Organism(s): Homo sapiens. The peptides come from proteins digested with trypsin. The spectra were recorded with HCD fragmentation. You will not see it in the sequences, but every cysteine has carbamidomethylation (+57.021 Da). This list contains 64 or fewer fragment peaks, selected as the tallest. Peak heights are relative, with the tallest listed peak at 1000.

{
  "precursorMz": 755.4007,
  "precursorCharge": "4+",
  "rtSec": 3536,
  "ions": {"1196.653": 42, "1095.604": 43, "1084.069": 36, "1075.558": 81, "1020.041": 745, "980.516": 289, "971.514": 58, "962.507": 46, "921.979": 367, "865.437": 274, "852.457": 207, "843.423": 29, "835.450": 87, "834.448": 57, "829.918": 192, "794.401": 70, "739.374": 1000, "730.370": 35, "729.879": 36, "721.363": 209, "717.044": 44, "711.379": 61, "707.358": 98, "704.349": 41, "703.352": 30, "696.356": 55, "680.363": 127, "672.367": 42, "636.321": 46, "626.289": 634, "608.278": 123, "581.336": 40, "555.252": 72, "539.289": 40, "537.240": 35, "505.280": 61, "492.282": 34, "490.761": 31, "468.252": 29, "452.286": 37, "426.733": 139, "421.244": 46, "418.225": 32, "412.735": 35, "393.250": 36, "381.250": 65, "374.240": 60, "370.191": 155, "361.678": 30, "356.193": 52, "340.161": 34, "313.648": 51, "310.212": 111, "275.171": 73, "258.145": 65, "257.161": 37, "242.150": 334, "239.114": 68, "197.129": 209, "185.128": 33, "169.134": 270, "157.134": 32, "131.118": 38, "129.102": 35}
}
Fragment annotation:
y1-H2O+: 129.102
int. AI-CO: 157.134
int. PV-CO: 169.134
int. AI: 185.128
int. PV: 197.129
b2+: 239.114
int. LQ: 242.150
y2-H2O+: 257.161
y2-NH3+: 258.145
y2+: 275.171
int. PVL: 310.212
b6++: 313.648
b3+: 340.161
b7-NH3++: 361.678
b7++: 370.191
y3+: 374.240
int. PVLA: 381.250
b8++: 426.733
int. ILQP: 452.286
b9++: 490.761
y4+: 505.280
b5-H2O+: 537.240
b10++: 539.289
b5+: 555.252
b6-H2O+: 608.278
b6+: 626.289
y5+: 636.321
y11++: 672.367
y18+++: 680.363
y6+: 707.358
a7+: 711.379
b7-H2O+: 721.363
y12++: 729.879
b7+: 739.374
y13++: 794.401
y14++: 829.918
b8-H2O+: 834.448
y7+: 835.450
b8+: 852.457
y15++: 865.437
y16++: 921.979
y17++: 971.514
b9+: 980.516
y18++: 1020.041
y19-NH3++: 1075.558
y19++: 1084.069
y9+: 1095.604
y10+: 1196.653
Proposed sequence: THTSQAILQPVLAAEDFTIFKAMMVQK
Certainty: high, 99%
Next best: n/a
Mods: none
Formula: C136H220N34O39S2
Explained intensity: 92%
Protein: Cilia- and flagella-associated protein 36 (CFAP36, Q96G28)
Species: Homo sapiens